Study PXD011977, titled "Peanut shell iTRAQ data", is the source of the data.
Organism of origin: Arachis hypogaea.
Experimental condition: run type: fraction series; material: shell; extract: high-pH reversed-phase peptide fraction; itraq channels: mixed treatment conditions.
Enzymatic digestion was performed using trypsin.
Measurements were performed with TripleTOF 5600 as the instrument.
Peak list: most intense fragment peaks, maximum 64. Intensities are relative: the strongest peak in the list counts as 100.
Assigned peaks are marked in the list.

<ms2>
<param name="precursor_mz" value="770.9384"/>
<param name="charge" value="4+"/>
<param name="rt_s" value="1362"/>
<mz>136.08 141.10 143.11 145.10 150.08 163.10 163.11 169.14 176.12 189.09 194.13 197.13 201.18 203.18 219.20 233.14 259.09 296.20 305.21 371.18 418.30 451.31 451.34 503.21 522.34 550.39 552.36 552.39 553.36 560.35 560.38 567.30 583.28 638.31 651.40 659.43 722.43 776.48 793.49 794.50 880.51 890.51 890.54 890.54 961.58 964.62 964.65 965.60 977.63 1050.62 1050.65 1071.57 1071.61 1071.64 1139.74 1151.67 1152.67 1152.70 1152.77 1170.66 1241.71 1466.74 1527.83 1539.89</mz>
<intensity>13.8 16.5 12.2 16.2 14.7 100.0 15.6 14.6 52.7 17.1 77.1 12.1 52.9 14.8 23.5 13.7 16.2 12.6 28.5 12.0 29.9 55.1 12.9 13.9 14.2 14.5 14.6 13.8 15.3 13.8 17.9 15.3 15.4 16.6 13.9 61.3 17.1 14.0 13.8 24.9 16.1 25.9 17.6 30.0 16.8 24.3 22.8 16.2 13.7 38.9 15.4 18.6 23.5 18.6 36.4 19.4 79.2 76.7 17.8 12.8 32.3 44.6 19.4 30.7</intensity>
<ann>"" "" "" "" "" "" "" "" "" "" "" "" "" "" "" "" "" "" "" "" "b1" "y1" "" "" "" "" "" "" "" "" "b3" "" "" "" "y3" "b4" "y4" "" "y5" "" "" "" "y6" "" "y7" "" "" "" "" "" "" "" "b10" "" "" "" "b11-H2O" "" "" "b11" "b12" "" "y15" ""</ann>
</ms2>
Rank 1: [iTRAQ8plex]-LAAVPSGGGGVAVAAAPVAGGGGAAPAAEAK[iTRAQ8plex], 90%
Modifications: an iTRAQ 8-plex tag on the N-terminus and an iTRAQ 8-plex tag on K31 | Explained intensity: 25% | Backbone bonds with an ion: 13 of 30 | Protein: 60S acidic ribosomal protein (Ahy_A01g004004, A0A445EUK7) | Protein positions: 62-92 | Species: Arachis hypogaea | Observed mass: 3079.724 Da